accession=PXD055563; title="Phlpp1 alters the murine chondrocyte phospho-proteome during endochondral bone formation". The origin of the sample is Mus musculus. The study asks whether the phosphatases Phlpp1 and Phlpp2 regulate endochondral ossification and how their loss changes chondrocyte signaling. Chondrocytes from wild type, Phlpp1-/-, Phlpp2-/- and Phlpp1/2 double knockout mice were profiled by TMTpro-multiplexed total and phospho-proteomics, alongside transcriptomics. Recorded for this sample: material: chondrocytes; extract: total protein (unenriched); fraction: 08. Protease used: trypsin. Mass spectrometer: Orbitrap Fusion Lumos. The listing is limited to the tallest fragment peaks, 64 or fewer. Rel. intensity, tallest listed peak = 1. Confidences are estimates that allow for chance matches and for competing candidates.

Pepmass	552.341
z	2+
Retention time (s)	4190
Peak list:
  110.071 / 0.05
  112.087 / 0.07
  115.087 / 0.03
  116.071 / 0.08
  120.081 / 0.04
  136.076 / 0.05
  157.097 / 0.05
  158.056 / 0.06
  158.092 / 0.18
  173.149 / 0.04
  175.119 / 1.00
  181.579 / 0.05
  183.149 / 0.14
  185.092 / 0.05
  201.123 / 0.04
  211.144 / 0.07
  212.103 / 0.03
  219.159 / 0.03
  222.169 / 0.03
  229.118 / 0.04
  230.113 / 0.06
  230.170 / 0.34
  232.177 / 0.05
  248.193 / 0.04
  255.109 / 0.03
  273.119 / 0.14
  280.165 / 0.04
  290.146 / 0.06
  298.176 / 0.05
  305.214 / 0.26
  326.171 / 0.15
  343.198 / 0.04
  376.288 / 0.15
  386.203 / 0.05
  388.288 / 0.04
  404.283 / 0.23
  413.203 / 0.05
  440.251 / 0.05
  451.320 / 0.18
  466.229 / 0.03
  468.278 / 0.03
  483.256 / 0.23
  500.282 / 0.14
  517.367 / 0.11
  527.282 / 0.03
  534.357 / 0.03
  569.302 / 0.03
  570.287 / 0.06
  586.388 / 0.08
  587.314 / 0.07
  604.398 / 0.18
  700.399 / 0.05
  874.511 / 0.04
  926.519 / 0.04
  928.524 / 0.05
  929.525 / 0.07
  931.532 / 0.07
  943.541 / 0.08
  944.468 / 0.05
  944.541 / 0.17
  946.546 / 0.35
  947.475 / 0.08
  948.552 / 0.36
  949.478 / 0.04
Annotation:
112.09	imm. R-NH3
157.10	SP-CO internal
158.09	y1-NH3
175.12	y1
183.15	PL-CO internal
185.09	SP internal
201.12	LS internal
211.14	PL internal
229.12	LD internal
273.12	y2-NH3
280.17	LSP-H2O internal
290.15	y2
298.18	LSP internal
305.21	cleaved tag
326.17	PLD internal
376.29	a1
386.20	y3-NH3
404.28	b1
413.20	SPLD internal
483.26	y4-NH3
500.28	y4
517.37	b2
569.30	y5-H2O
570.29	y5-NH3
586.39	b3-H2O
587.31	y5
604.40	b3
700.40	y6
Leading candidate: [+304.2071]-VLSPLDR
Est. probability: 98%
Mods: a TMTpro tag on the N-terminus; Protein match: FAT atypical cadherin 1 (Fat1, A0A1L1SQU7); Neutral mass: 1102.667 Da; Residues whose order the peaks leave open: P4-L5